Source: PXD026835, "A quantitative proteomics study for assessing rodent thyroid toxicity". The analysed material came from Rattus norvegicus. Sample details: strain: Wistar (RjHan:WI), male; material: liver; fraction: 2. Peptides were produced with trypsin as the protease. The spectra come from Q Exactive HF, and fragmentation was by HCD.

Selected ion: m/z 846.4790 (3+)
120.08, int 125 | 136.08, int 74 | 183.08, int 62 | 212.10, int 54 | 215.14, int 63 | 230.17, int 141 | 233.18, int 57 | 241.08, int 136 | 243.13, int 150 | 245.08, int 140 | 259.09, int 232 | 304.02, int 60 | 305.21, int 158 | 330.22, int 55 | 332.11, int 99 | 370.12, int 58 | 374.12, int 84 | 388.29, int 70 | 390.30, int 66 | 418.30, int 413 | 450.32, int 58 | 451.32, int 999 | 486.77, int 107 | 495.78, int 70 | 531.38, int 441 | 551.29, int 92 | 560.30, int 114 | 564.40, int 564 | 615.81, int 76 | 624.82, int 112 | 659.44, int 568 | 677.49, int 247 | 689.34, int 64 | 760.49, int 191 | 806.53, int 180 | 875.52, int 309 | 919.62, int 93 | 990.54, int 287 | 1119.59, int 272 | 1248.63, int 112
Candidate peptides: {"(tmtpro)-LLQTDDEEEAGLLELLK(tmtpro)": 0.99}
Calculated monoisotopic mass: 2536.4133 Da; Precursor mass error: +0.7 ppm; Matched intensity: 80%; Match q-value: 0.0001; Protein: Exportin-2 (Cse1l, A0ABK0L107); Taxon: Rattus norvegicus; Stretches of unproven order: E9-L12
Peak labels:
mz,ion
451.32,y1
564.40,y2
677.49,y3
806.53,y4
919.62,y5
418.30,b1
531.38,b2
659.44,b3
760.49,b4
875.52,b5
990.54,b6
1119.59,b7
1248.63,b8
390.30,a1
215.14,internal-LE-CO
241.08,internal-EE-H2O
243.13,internal-LE
245.08,internal-DE
259.09,internal-EE
332.11,internal-TDD
374.12,internal-DEE
305.21,whole tag